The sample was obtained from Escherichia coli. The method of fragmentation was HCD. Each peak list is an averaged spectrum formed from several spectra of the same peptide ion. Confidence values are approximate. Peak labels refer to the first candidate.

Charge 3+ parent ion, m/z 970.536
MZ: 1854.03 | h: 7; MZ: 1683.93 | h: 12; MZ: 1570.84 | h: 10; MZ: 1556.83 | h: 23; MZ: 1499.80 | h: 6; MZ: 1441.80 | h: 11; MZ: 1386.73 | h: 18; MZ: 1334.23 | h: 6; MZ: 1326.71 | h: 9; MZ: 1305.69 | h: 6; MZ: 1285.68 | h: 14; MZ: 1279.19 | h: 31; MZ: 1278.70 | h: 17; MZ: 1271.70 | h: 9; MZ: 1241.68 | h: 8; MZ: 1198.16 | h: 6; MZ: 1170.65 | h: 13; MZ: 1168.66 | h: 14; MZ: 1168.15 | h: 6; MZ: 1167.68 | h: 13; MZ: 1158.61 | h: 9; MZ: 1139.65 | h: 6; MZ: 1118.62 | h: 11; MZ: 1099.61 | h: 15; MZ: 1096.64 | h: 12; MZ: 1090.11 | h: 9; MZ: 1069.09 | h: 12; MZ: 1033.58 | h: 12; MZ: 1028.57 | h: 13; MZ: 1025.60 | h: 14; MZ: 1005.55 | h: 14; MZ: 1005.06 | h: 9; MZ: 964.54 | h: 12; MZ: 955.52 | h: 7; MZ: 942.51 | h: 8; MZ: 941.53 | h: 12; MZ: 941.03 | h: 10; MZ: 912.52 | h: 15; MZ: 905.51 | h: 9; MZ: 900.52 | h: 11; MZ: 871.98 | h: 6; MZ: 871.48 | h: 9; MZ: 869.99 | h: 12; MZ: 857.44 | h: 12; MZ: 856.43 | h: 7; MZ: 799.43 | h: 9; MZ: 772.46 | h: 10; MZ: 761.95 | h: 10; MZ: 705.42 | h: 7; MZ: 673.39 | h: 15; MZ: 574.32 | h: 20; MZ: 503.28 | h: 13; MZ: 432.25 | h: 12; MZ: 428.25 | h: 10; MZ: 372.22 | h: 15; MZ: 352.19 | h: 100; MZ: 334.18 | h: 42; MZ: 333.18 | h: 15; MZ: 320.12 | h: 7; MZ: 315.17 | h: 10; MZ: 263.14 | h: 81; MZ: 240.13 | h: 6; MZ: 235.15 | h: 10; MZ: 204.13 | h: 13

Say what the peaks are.
204.13  y2+
315.17  y3-H2O+
333.18  y3+
428.25  b4+
432.25  y4+
503.28  y5+
574.32  y6+
673.39  y7+
772.46  y8+
799.43  b8+
871.98  y17++
900.52  y9+
912.52  b9+
941.53  b19++
964.54  precursor-H2O+++
1005.55  b20++
1025.60  b10+
1028.57  y10+
1096.64  b11+
1099.61  y11+
1167.68  b12+
1168.66  b12+ isotope
1170.65  y12+
1198.16  y24++
1241.68  y25++
1285.68  y13+
1386.73  y14+
1499.80  y15+
1556.83  y16+

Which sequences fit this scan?
KLADSGLNIIAAK[Carboxymethyl]GLTDAAQQVVAAVEGK
Estimated confidence: firm, 99%

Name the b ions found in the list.
b4, b8, b9, b10, b11, b12, b19 and b20.

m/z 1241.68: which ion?
That peak, m/z 1241.68, is y25++: the last 25 residues (SGLNIIAAKGLTDAAQQVVAAVEGK), charge 2+.

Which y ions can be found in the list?
y2, y3, y4, y5, y6, y7, y8, y9, y10, y11, y12, y13, y14, y15, y16, y17, y24 and y25.

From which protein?
Succinate--CoA ligase [ADP-forming] subunit beta (sucC, P0A836), residues 360 to 388.